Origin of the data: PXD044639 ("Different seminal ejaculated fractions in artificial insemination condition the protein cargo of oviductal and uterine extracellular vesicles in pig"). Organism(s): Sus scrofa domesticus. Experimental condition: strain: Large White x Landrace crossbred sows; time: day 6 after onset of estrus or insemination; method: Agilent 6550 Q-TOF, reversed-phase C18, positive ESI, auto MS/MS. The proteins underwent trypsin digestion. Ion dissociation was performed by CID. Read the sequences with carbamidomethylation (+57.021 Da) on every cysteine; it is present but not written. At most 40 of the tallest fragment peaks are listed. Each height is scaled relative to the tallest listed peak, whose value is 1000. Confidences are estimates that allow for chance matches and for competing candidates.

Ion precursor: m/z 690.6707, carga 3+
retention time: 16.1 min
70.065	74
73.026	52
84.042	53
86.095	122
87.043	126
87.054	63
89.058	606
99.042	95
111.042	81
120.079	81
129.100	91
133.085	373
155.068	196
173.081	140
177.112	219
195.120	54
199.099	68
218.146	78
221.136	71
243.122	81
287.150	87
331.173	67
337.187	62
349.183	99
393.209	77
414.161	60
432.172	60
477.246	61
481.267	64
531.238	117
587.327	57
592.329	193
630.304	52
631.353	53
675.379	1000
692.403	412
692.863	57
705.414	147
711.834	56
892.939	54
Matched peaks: 592.329: y6; 705.414: y7; 86.095: immonium L/I; 531.238: b5; 218.146: y2; 87.054: immonium N; 432.172: b4; 414.161: b4-H2O; 711.834: y13-H2O^2; 630.304: b6
Possible peptides:
#1 DTTNVVSCCQSLLSSTVAK (90%)
Formula: C83H144N24O33S2
Calculated monoisotopic mass: 2068.9769 Da
Intensity explained: 17%
Bond coverage: 6 of 18
Neutral mass: 2068.990 Da